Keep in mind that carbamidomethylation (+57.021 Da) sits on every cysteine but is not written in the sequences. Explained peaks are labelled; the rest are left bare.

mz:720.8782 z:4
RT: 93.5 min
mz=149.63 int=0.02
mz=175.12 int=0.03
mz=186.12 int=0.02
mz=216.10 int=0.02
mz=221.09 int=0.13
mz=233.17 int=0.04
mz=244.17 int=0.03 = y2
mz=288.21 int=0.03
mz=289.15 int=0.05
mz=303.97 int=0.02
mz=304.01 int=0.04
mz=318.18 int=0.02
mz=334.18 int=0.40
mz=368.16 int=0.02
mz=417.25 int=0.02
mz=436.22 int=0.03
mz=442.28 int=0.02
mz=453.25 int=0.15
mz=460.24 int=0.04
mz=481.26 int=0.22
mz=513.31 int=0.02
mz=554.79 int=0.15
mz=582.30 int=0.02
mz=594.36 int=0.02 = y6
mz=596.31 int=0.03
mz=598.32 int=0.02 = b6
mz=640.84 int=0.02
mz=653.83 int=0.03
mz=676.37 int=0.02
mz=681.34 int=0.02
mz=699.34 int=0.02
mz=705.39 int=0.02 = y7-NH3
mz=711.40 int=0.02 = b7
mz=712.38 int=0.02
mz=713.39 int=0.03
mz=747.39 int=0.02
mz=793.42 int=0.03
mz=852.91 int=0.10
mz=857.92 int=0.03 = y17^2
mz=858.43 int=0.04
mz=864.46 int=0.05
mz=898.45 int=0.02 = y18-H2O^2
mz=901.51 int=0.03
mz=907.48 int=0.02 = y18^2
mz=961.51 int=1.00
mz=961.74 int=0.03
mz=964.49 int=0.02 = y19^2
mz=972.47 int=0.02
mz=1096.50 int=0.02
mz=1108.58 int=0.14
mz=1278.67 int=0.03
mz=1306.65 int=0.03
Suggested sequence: QVAVAELLENVGQVNEHDGGVQPGPVPK
Chance of being right: 0.90
Alternatives: none found
Elemental formula: C125H202N36O42
Monoisotopic mass: 2879.4777 Da
Error: +2.1 ppm
Intensity explained: 6%
Backbone bonds with an ion: 7 of 27
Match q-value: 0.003
Species: Bos taurus
Order not fixed by the main ion series: Q1-E6, L8-E9, G12-Q22, P23-V26, P27-K28
Probably mixed in: YGLFPANYVELR (2+), giving 175.12 y1; 221.09 b2; 288.21 y2; 334.18 b3; 417.25 y3; 793.42 y6; 864.46 y7; 961.51 y8; 1108.58 y9

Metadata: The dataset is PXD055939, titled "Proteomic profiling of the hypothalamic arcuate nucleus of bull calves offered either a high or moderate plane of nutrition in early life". This one is from Bos taurus. Experimental condition: material: hypothalamic arcuate nucleus. Cleavage enzyme: trypsin. Data were collected with HCD fragmentation on Q Exactive HF.